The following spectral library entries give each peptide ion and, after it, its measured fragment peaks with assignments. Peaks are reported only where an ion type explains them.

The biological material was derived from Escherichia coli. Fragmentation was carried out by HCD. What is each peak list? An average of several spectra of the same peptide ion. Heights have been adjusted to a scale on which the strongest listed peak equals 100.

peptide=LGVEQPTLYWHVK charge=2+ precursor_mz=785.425
110.07 11 Imm-H
129.10 27 y1-H2O+
136.08 16 Imm-Y
143.12 10 a2+
147.11 14 y1+
157.10 10 internal-GV
171.11 25 b2+
201.12 8 internal-VE-CO
229.12 14 internal-VE
240.10 14 internal-EQ-H2O
258.11 19 internal-EQ
270.18 22 b3+
286.14 12 internal-GVE
357.18 9 internal-VEQ
371.23 9 a4+
383.24 23 y3+
399.22 19 b4+
522.29 12 y8++
527.28 10 b5+
569.32 18 y4+
577.31 9 y9-H2O++
577.81 10 y9-NH3++
732.38 16 y5+
798.39 15 internal-PTLYWH
946.51 8 y7+
1043.57 100 y8+
1153.61 11 y9-H2O+
1300.67 11 y10+
Confidence: 0.99

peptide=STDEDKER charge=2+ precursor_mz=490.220
161.09 43 a2+
171.08 20 b2-H2O+
175.12 34 y1+
189.09 41 b2+
396.18 40 y6++
432.25 22 y3+
446.70 37 y7++
481.21 16 p-H2O++
547.28 28 y4+
676.32 33 y5+
791.35 100 y6+
Confidence: 0.99

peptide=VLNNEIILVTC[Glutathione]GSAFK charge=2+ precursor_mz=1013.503
185.17 33 a2+
213.16 29 b2+
229.09 32 internal-NN
244.09 15 internal-NE
294.18 12 y2+
327.20 16 b3+
357.18 18 internal-NEI
358.14 49 internal-NNE
441.25 11 b4+
509.27 20 y5+
553.26 35 b5-NH3+
570.29 54 b5+
666.35 28 b6-NH3+
683.37 24 b6+
779.43 18 b7-NH3+
796.46 13 b7+
917.35 16 y6+
1018.40 62 y7+
1117.47 57 y8+
1230.55 89 y9+
1325.63 12 y10-H2O+
1343.64 100 y10+
1456.72 51 y11+
1585.76 13 y12+
Confidence: 0.99